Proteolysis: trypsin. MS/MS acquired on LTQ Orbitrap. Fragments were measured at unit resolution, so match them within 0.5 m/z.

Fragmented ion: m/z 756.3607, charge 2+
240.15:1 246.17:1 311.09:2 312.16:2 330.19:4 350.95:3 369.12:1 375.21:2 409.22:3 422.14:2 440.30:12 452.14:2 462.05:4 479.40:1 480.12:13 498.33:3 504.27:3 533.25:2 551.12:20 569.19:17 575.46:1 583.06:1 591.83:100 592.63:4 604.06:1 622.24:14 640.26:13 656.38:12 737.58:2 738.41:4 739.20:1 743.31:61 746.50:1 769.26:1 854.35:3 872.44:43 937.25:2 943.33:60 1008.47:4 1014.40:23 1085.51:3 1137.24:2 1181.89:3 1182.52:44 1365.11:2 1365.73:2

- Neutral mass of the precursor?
  M = (m/z − 1.00728) × 2 = 1510.707 Da.

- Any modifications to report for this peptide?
  Modifications to report: none.

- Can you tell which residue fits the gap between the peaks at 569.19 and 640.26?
  Gap of 71.07 observed, consistent with residue mass 71.04 for alanine (A).

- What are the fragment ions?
  y12^2	591.83
y7	743.31
y9	943.33
y12	1182.52
y8	872.44
y10	1014.40
b6-H2O	551.12
b6	569.19
b7-H2O	622.24
b5-H2O	480.12
b7	640.26
y13^2	656.38
b3	330.19
b11	1008.47
b5	498.33
y4	504.27
b4-H2O	409.22
y8-H2O	854.35
y11	1085.51
b10	937.25
y3	375.21
b8	769.26
y2	246.17

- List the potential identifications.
  EAEPAAAEPAAEEVK
Match confidence: near certain